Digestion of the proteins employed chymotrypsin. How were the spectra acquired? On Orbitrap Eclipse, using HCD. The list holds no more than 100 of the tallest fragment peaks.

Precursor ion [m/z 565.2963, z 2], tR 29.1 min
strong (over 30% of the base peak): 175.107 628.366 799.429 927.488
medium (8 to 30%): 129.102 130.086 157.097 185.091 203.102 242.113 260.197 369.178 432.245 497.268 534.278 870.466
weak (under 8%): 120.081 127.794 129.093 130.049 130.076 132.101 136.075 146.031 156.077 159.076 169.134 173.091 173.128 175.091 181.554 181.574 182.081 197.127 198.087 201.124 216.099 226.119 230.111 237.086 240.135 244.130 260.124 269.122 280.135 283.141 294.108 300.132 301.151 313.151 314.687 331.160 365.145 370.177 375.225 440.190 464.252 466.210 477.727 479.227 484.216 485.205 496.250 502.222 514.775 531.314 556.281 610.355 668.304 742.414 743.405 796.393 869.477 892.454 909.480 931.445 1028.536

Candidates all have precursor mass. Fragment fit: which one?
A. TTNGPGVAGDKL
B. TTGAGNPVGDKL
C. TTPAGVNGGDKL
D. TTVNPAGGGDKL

Which one? B, TTGAGNPVGDKL. Matching the b and y ions to the spectrum gives 9 for A, 18 for B, 9 for C and 9 for D.

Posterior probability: 99%
Fragment ions: 132.101: y(1)+ | 260.197: y(2)+ | 375.225: y(3)+ | 432.245: y(4)+ | 531.314: y(5)+ | 628.366: y(6)+ | 314.687: y(6)++ | 742.414: y(7)+ | 799.429: y(8)+ | 870.466: y(9)+ | 927.488: y(10)+ | 464.252: y(10)++ | 1028.536: y(11)+ | 514.775: y(11)++ | 203.102: b(2)+ | 260.124: b(3)+ | 331.160: b(4)+ | 502.222: b(6)+ | 610.355: y(6)-H2O+ | 909.480: y(10)-H2O+ | 185.091: b(2)-H2O+ | 242.113: b(3)-H2O+ | 313.151: b(4)-H2O+ | 370.177: b(5)-H2O+ | 484.216: b(6)-H2O+ | 485.205: b(6)-NH3+ | 175.107: a(2)+ | 129.102: int(VG-CO) | 157.097: int(VG) | 159.076: int(TG) | 169.134: int(PV-CO) | 197.127: int(PV) | 230.111: int(TGA) | 244.130: int(DK) | 269.122: int(GNP) | 300.132: int(GAGN) | 301.151: int(GDK) | 369.178: int(PVGD) | 497.268: int(PVGDK)